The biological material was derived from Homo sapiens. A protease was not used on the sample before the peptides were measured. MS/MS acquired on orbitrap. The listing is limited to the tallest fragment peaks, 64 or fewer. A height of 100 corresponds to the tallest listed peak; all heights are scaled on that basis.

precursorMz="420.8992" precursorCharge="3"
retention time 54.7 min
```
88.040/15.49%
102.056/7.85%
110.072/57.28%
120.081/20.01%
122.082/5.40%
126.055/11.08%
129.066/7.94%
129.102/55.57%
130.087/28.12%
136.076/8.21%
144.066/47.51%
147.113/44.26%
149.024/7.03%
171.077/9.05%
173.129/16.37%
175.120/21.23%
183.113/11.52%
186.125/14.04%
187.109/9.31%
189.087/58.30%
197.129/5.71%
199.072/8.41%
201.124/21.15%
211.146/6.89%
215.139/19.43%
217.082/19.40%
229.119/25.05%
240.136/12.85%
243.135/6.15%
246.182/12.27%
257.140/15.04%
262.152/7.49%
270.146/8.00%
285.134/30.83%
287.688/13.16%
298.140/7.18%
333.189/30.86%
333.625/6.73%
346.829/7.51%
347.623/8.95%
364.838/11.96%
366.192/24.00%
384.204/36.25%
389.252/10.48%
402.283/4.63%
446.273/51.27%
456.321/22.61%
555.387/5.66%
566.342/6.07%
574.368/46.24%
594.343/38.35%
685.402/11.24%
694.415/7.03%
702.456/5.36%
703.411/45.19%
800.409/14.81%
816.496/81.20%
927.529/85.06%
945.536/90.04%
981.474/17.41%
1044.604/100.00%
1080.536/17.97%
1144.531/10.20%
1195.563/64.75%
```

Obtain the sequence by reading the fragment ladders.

Taking the precursor at m/z 420.8992 with its charge of 3+, we get a neutral mass of 1259.676 Da.

y series | from C-terminus | start H2O + H+ (19.018):
y1 175.120: +156.102 = R
y2 262.152: +87.032 = S
y3 333.189: +71.037 = A
y4 446.273: +113.084 = L/I
y5 574.368: +128.095 = K
y6 703.411: +129.043 = E
y7 816.496: +113.085 = L/I
y8 945.536: +129.040 = E
y9 1044.604: +99.068 = V
End of the y ladder to MH+: 216.08 = maybe C + L/I, or D + T, or E + S; order not shown

These steps get as far as <gap 216.08>VELEKLASR, leaving the gaps open. Mass does not tell L from I, so L stands for either.

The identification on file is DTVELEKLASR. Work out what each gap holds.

The gap of 216.08 is DT, calculated 216.075.
Total: 1259.672 Da calculated, 1259.676 Da from the precursor.

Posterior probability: 0.99
Peaks accounted for: 88.040 [a1] | 102.056 [imm. E] | 173.129 [internal TV-CO] | 175.120 [y1] | 183.113 [internal TV-H2O] | 189.087 [a2] | 199.072 [b2-H2O] | 201.124 [internal TV] | 215.139 [internal EL-CO] | 217.082 [b2] | 229.119 [internal VE] | 243.135 [internal EL] | 262.152 [y2] | 287.688 [y5²⁺] | 298.140 [b3-H2O] | 333.189 [y3] | 446.273 [y4] | 574.368 [y5] | 685.402 [y6-H2O] | 703.411 [y6] | 816.496 [y7] | 927.529 [y8-H2O] | 945.536 [y8] | 1044.604 [y9]